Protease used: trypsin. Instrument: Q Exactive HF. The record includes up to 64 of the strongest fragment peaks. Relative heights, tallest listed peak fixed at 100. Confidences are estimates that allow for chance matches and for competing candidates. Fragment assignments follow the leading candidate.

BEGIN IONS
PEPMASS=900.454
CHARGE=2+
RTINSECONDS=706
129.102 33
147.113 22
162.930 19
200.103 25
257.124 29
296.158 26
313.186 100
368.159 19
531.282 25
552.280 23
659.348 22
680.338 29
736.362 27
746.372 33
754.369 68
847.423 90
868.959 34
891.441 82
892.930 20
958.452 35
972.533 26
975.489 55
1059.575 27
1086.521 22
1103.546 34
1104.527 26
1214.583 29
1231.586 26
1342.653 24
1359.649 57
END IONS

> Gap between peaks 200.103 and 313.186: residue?
That is a gap of 113.083, so it matches leucine or isoleucine (L/I) (residue mass 113.084).

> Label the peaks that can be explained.
147.113 is y1 +K, 531.282 is y4 +QQQ, 659.348 is y5 +Q, 746.372 is y6 +S, 847.423 is y7 +T, 975.489 is y8 +Q, 1103.546 is y9 +Q, 552.280 is y9²⁺, 1231.586 is y10 +Q, 1359.649 is y11 +Q, 680.338 is y11²⁺, 200.103 is b2 +QA, 313.186 is b3 +L, 129.102 is y1-H2O, 958.452 is y8-NH3, 1086.521 is y9-NH3, 1214.583 is y10-NH3, 1342.653 is y11-NH3, 296.158 is b3-NH3, 891.441 is prec-H2O²⁺, 257.124 is internal QQ

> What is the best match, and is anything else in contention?
1. QALQQQQQTSQQQQK 99%